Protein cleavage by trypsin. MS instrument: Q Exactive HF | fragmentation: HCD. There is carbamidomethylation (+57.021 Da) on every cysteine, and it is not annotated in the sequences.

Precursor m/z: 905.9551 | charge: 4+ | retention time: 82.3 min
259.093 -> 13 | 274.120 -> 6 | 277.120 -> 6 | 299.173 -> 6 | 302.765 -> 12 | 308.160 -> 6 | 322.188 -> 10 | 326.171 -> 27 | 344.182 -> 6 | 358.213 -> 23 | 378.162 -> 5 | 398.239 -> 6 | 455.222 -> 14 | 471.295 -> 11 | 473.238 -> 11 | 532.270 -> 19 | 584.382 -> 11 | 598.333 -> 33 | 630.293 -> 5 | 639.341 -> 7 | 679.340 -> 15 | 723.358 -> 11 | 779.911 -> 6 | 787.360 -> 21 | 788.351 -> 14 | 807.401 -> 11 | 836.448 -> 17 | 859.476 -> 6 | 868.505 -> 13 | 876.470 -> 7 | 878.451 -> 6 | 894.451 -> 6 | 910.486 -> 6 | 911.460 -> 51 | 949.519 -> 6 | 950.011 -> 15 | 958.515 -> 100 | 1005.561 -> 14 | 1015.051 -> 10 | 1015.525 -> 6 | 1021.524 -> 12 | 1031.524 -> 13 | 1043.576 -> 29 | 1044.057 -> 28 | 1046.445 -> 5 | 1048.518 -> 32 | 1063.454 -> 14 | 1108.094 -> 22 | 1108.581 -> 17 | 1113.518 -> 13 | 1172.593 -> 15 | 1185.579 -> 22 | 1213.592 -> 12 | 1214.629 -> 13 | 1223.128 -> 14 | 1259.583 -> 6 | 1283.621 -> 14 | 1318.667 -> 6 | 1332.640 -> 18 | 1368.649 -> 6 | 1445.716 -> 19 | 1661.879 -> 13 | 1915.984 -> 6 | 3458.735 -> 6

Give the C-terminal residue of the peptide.
Lysine, symbol K.

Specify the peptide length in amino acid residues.
31 residues.

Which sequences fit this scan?
* EITFENAEELTEEGLPFLILFHHPTDHNSIK: high, 99%

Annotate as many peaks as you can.
958.515 → y16++
911.460 → y8
598.333 → y5
1048.518 → y9
1043.576 → y18++
326.171 → b3-H2O
358.213 → LPF internal
1108.094 → y19++
1185.579 → y10
787.360 → b7-H2O
1445.716 → y12
1332.640 → y11
836.448 → y14++
950.011 → y16-NH3++
1172.593 → y20++
788.351 → b7-NH3
1063.454 → b9
1223.128 → y21++
259.093 → EE internal
1214.629 → y21-NH3++
584.382 → PFLIL internal
471.295 → LPFL internal
723.358 → y12++
473.238 → b4-H2O
1015.051 → y17++
639.341 → y16+++
1915.984 → y16
344.182 → b3
1259.583 → b11-H2O
949.519 → y16-H2O++
277.120 → FE internal
779.911 → y13++
1046.445 → b9-NH3
378.162 → TFE internal

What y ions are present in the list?
y5, y8, y9, y10, y11, y12, y13, y14, y16, y17, y18, y19, y20 and y21.

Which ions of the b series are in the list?
b3 and b9.

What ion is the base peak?
The ion at m/z 958.515 is y16++, corresponding to the last 16 residues (PFLILFHHPTDHNSIK), charge 2+.

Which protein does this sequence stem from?
Endoplasmic reticulum protein 44, isoform A (ERp44, Q95TL8), residues 254 to 284.